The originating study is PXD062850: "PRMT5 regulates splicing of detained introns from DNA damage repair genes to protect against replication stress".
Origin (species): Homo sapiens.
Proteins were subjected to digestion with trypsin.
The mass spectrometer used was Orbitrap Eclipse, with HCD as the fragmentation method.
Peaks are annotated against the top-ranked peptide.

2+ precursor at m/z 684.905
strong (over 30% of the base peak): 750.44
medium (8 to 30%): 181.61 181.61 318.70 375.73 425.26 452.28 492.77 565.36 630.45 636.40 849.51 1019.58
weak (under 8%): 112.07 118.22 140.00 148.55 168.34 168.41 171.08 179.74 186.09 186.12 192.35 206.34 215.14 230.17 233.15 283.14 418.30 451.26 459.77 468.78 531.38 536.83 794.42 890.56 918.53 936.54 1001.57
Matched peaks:
233.15  y2
452.28  b1
565.36  b2
636.40  b3
750.44  b4
849.51  b5
936.54  b6
215.14  y2-H2O
918.53  b6-H2O
1019.58  b7-H2O
186.09  int AN
Sequence: (+304.21)-FLANVSTVLT
ID confidence: very strong, 99%
Elemental formula: C57[13C]7H106N12[15N]2O18 | Monoisotopic mass: 1367.7985 Da | Species: Bos taurus | Peptide ends: one end was not made by the enzyme